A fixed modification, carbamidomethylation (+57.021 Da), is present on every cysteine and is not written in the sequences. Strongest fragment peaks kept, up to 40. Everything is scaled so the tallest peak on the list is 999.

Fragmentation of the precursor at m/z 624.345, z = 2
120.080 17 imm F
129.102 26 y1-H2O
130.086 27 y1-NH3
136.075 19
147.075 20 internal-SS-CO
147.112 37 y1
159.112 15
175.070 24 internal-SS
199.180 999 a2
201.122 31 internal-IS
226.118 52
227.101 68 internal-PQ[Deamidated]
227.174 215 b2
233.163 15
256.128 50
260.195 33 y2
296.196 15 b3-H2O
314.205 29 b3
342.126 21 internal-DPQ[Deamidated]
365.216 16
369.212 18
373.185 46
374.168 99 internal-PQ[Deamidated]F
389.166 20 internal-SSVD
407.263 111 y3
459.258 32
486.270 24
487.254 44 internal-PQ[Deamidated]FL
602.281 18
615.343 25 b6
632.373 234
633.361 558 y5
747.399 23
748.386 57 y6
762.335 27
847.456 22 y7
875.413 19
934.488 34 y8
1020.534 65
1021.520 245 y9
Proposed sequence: LISSVDPQ[Deamidated]FLK
How sure: confident
Theoretical neutral mass: 1246.6809 Da | Cleavages seen: 8 of 10 | Measured neutral mass: 1246.675 Da

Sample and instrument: The sample was obtained from Homo sapiens. The digest was prepared with trypsin. The experiment used HCD for fragmentation.